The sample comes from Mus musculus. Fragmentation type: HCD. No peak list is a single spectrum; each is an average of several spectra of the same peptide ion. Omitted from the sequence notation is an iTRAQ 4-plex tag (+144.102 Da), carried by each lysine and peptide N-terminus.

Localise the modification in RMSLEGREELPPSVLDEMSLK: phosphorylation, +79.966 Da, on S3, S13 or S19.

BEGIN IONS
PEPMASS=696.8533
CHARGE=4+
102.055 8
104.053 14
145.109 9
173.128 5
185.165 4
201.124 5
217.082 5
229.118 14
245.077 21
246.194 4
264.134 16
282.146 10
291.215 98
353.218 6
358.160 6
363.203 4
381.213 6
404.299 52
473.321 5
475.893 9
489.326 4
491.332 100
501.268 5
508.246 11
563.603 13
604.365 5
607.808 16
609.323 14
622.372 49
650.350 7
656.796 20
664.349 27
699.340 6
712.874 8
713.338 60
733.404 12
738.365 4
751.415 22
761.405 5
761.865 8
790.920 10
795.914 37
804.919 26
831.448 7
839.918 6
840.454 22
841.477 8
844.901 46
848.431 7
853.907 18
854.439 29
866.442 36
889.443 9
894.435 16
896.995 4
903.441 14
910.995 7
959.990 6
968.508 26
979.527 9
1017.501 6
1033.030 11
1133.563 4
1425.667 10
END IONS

Placement on S3 fits b11³⁺ at 508.246, b9²⁺ at 656.796 and b10²⁺ at 713.338; placement on S13 does not. There is a fit between y3 at 491.332, y4 at 622.372 and b10²⁺ at 713.338 and S3, and none between y3 at 491.332, y4 at 622.372 and b10²⁺ at 713.338 and S19. S3 is the site: RMS(ph)LEGREELPPSVLDEMSLK.

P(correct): 0.99
Peak annotations: 491.332 y3, 291.215 y1, 713.338 b10²⁺, 404.299 y2, 622.372 y4, 844.901 b13-H2O²⁺, 866.442 y6, 664.349 b10-H3PO4²⁺, 804.919 b13-H3PO4²⁺, 968.508 b16-H3PO4²⁺, 751.415 y5, 245.077 int. DE, 656.796 b9²⁺, 853.907 b13²⁺, 607.808 b9-H3PO4²⁺, 264.134 int. PPS-H2O, 894.435 b14-H2O²⁺, 229.118 int. LD, 903.441 b14²⁺, 104.053 immonium M, 609.323 int. PPSVLD, 733.404 y5-H2O, 508.246 b11³⁺, 1033.030 b17-H3PO4²⁺, 282.146 int. PPS, 1425.667 b10, 475.893 b10³⁺, 979.527 y7, 145.109 cleaved tag, 102.055 immonium E, 712.874 b11-H3PO4²⁺, 761.865 b11²⁺, 910.995 b15-H3PO4²⁺, 848.431 y6-H2O, 381.213 int. PPSV, 959.990 b15²⁺, 358.160 int. LDE, 1017.501 b16²⁺, 173.128 int. SL-CO, 201.124 int. SL, 217.082 int. DE-CO, 473.321 y3-H2O, 604.365 y4-H2O, 501.268 b3-H3PO4, 761.405 b12-H3PO4²⁺